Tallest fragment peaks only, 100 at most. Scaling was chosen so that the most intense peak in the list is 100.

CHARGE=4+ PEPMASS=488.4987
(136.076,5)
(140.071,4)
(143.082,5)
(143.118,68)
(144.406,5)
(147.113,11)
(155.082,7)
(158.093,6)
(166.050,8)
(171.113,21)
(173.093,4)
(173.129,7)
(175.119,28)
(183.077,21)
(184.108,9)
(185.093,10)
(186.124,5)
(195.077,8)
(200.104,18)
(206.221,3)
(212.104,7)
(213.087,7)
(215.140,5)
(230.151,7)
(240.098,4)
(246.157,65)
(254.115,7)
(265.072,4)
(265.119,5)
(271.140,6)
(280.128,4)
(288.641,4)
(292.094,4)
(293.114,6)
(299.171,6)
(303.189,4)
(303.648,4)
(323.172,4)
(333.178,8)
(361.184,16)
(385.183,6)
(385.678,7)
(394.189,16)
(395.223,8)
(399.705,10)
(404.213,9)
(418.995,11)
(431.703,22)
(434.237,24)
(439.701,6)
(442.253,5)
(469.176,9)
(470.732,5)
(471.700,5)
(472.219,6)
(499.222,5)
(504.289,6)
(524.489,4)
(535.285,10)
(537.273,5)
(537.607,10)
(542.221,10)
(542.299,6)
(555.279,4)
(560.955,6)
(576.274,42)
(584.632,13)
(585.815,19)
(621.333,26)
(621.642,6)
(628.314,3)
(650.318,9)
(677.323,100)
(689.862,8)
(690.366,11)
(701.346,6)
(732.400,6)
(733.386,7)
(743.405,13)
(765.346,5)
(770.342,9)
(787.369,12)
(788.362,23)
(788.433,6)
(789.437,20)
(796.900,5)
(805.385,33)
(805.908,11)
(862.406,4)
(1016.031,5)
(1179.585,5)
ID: AQAAGSSHASPSRPSPSTVR
Probability: 99%
Formula: C79H131N29O29
Theoretical neutral mass: 1949.9667 Da
Error: -0.5 ppm
Intensity explained: 20%
Bonds covered: 10 of 19
From protein: Dystrobrevin (dtnba, A0A671V8V1)
Protein positions: 490-509
Protein's organism: Sparus aurata
What each peak is: 175.119 -> y1+; 743.405 -> y7+; 542.299 -> y10++; 585.815 -> y11++; 621.333 -> y12++; 689.862 -> y13++; 733.386 -> y14++; 537.273 -> y16+++; 560.955 -> y17+++; 584.632 -> y18+++; 200.104 -> b2+; 271.140 -> b3+; 158.093 -> y1-NH3+; 796.900 -> y16-NH3++; 183.077 -> b2-NH3+; 254.115 -> b3-NH3+; 537.607 -> y16+++ isotope; 690.366 -> y13++ isotope

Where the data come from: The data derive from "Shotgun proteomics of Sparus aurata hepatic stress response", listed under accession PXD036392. Organism: Sparus aurata. Experimental condition: material: liver; trial: net handling; time: 45 days. Peptides were produced with trypsin as the protease. Instrument of acquisition: Q Exactive.